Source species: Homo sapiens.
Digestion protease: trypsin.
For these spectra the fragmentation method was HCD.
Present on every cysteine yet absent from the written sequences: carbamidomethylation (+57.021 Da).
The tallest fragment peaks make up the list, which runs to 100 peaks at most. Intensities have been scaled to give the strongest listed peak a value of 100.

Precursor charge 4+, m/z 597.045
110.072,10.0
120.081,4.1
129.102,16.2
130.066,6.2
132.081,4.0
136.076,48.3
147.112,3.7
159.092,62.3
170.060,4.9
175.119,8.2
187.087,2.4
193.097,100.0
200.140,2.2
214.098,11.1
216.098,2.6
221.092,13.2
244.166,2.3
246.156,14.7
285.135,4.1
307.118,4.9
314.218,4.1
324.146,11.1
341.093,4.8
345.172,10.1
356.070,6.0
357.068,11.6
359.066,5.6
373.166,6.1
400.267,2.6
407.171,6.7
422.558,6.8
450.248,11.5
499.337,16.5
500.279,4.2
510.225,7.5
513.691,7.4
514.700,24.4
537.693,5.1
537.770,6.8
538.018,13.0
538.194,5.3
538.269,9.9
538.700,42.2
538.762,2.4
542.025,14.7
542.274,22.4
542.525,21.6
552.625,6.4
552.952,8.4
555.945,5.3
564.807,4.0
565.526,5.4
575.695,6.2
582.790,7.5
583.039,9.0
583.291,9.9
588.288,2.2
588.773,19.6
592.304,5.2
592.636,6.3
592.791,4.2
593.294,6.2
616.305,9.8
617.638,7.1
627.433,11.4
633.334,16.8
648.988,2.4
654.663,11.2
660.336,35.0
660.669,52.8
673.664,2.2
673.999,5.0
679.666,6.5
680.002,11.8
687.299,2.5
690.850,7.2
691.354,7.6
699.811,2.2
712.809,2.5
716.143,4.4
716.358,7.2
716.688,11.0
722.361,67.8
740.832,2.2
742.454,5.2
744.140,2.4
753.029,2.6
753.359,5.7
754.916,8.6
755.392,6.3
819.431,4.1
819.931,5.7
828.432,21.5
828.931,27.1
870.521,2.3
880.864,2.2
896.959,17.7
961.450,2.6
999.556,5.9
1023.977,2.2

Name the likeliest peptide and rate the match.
{"GYWWHFKDHEEQDKVRPK": 0.99}

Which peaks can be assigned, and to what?
- 110.07: immonium H
- 120.08: immonium F
- 129.10: y_1-H2O+
- 136.08: immonium Y
- 147.11: y_1+
- 159.09: immonium W
- 193.10: a_2+
- 221.09: b_2+
- 244.17: y_2+
- 285.14: internal-HF
- 314.22: y_5++
- 324.15: internal-WH
- 345.17: internal-WW-CO
- 373.17: internal-WW
- 400.27: y_3+
- 407.17: b_3+
- 422.56: y_10+++
- 499.34: y_4+
- 500.28: y_8++
- 510.23: internal-WWH
- 542.03: y_16++++
- 542.27: y_16++++ isotope
- 542.53: y_16++++ 2nd isotope
- 552.63: y_13+++
- 564.81: y_9++
- 582.79: y_17++++
- 583.04: y_17++++ isotope
- 583.29: y_17++++ 2nd isotope
- 592.79: prec-NH3++++
- 627.43: y_5+
- 633.33: y_10++
- 660.34: y_15+++
- 660.67: y_15+++ isotope
- 690.85: y_11++
- 691.35: y_11++ isotope
- 722.36: y_16+++
- 742.45: y_6+
- 819.43: y_13-H2O++
- 819.93: y_13-H2O++ isotope
- 828.43: y_13++
- 828.93: y_13++ isotope
- 870.52: y_7+
- 896.96: y_14++
- 999.56: y_8+